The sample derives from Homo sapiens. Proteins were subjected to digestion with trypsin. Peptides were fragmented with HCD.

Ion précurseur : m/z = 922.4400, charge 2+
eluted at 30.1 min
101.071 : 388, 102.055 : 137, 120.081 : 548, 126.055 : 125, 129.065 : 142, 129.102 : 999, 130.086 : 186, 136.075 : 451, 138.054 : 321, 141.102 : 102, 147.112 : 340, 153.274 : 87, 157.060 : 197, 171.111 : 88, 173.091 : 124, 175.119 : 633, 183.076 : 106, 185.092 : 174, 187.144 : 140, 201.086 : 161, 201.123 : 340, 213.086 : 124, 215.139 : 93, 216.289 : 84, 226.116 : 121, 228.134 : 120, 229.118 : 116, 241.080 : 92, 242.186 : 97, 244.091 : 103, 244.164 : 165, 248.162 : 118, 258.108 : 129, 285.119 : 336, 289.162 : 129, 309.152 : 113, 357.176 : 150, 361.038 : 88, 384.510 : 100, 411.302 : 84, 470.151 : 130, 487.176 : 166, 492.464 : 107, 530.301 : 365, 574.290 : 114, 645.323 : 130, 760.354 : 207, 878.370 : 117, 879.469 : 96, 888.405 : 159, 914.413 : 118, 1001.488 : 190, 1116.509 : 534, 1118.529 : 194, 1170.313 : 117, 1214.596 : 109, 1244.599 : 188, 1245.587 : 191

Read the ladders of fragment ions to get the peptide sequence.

Charge 2+ and m/z 922.4400 put the neutral mass of the precursor at 1842.865 Da.

We read the y series from the C-terminus, starting from water plus a proton (19.018):
y1 175.119: +156.101 = R
y2 289.162: +114.043 = N
y4 530.301: +241.139 = possibly L/I + Q (order not shown)
y5 645.323: +115.022 = D
y6 760.354: +115.031 = D
y7 888.405: +128.051 = Q
y8 1001.488: +113.083 = L/I
y9 1116.509: +115.021 = D
y10 1244.599: +128.090 = K
Intact peptide (MH+) less the final y ion: 599.27 = unidentified residues

The b series is read from the N-terminus and starts from a proton (1.007):
b1 157.060: +156.053 = N with the terminal +42.01
b2 285.119: +128.059 = Q
b4 487.176: +202.057 = possibly D + S (order not shown)

Joining the ladders at b 487.176 and y 1244.599: 113.11 = L/I

Putting the steps together: [+42.0106]-NQ<gap 202.057>LKDLQDD<gap 241.139>NR. This is not a full sequence. Leu and Ile weigh the same, so both are written L.

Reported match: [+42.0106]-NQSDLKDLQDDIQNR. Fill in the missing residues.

- SD: calculated 202.059, observed 202.057
- IQ: calculated 241.143, observed 241.139
Its calculated mass is 1842.871 Da, and the precursor gives 1842.865.

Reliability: 0.99
Fragment matches:
mz,ion
175.12,y1
1116.51,y9
101.07,imm(Q)
530.30,y4
285.12,b2
760.35,y6
157.06,b1
1001.49,y8
1244.60,y10
487.18,b4
888.41,y7
357.18,int(DLQ)
129.07,a1
470.15,b4-NH3
645.32,y5
289.16,y2